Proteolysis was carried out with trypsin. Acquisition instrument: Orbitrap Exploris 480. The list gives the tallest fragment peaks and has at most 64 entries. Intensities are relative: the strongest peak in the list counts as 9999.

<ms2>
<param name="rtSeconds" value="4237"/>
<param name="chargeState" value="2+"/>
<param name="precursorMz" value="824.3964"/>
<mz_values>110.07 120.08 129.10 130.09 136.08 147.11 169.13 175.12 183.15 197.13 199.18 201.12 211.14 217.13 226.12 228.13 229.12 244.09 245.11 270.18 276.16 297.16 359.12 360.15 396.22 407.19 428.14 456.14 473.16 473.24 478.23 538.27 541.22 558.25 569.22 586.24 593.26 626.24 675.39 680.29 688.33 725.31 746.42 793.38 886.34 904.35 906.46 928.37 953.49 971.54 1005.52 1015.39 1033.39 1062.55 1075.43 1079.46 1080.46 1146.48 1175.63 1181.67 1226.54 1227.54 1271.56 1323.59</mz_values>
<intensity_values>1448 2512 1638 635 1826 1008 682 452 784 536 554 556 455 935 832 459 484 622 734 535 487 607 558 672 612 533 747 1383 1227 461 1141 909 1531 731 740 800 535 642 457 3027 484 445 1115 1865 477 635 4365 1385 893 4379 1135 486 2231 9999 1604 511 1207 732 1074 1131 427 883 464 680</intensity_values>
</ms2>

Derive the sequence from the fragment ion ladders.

In neutral form, the 2+ precursor at m/z 824.3964 has a mass of 1646.778 Da.

The y ladder begins at 19.018 (water plus a proton) and is read from the C-terminus:
y1 147.11: +128.09 = K
y2 276.16: +129.05 = E
y3 407.19: +131.03 = M
y4 478.23: +71.04 = A
y5 593.26: +115.03 = D
y6 680.29: +87.03 = S
y7 793.38: +113.09 = L/I
y8 906.46: +113.08 = L/I
y9 1005.52: +99.06 = V
y10 1062.55: +57.03 = G
y11 1175.63: +113.08 = L/I
The last y ion falls 472.16 short of MH+, which corresponds to a gap (residues unknown)

b series read N-terminus first; origin at a proton (1.007):
b? 244.09: +243.08 = a gap (could be D + Q, or E + N, or G + W, in either order)
b? 359.12: +115.03 = D
b? 473.16: +114.04 = N
b? 586.24: +113.08 = L/I

That gives (243.08 Da)DNLGVLLSDAMEK; these steps do not settle the rest. I and L are not distinguished.

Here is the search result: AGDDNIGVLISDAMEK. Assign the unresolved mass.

243.08: AGD, 243.086 by calculation
The peptide's calculated mass is 1646.782 Da.

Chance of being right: 0.99
Peak identities:
129.10	y1-H2O
130.09	y1-NH3
147.11	y1
201.12	int(IS)
228.13	int(NI)
244.09	b3
270.18	int(IGV)
276.16	y2
359.12	b4
407.19	y3
456.14	b5-NH3
473.16	b5
478.23	y4
558.25	a6
569.22	b6-NH3
586.24	b6
593.26	y5
626.24	b7-NH3
680.29	y6
725.31	b8-NH3
793.38	y7
906.46	y8
1005.52	y9
1062.55	y10
1175.63	y11